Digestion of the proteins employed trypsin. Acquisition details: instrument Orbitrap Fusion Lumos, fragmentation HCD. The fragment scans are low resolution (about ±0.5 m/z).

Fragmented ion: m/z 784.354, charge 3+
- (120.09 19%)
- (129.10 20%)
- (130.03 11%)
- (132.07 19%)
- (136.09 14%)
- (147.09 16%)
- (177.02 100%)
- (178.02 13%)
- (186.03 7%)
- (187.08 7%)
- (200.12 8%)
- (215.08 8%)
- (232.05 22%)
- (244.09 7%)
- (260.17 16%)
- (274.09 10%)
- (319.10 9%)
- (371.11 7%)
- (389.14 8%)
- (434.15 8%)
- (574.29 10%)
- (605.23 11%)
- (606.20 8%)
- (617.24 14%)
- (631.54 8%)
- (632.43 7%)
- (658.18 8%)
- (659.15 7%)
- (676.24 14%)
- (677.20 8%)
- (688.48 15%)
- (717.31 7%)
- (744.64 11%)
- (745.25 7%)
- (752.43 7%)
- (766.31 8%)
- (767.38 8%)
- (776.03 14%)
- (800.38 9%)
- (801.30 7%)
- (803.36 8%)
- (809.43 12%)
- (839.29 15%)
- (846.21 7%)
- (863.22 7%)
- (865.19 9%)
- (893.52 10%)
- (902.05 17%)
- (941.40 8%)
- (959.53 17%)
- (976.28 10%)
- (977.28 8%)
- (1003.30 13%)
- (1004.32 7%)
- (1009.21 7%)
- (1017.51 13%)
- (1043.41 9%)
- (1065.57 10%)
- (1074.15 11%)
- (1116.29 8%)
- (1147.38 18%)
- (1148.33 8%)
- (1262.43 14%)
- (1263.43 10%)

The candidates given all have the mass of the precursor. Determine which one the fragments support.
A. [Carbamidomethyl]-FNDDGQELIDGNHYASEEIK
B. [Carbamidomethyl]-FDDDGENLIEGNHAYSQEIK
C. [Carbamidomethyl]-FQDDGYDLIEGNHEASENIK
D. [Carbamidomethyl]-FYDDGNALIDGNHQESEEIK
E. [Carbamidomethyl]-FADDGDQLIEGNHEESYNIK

Result: A, [Carbamidomethyl]-FNDDGQELIDGNHYASEEIK. The number of matched b and y ions is 21 for A, 6 for B, 4 for C, 7 for D and 4 for E.

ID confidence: 85%
Explained peaks:
| m/z | ion |
|---|---|
| 147.09 | y1 |
| 260.17 | y2 |
| 389.14 | y3 |
| 605.23 | y5 |
| 676.24 | y6 |
| 839.29 | y7 |
| 1147.38 | y10 |
| 574.29 | y10(2+) |
| 1262.43 | y11 |
| 744.64 | y13(2+) |
| 809.43 | y14(2+) |
| 902.05 | y16(2+) |
| 959.53 | y17(2+) |
| 1074.15 | y19(2+) |
| 319.10 | b2 |
| 434.15 | b3 |
| 863.22 | b7 |
| 129.10 | y1-H2O |
| 371.11 | y3-H2O |
| 658.18 | y6-H2O |
| 800.38 | y14-H2O(2+) |
| 846.21 | b7-NH3 |
| 177.02 | a1 |
| 631.54 | y11(2+) or b11(2+) |
| 688.48 | y12(2+) or b12(2+) |
| 976.28 | b8 or y8 |
| 120.09 | imm F |
| 136.09 | imm Y |
| 677.20 | y6 isotope |
| 1148.33 | y10 isotope |
| 1263.43 | y11 isotope |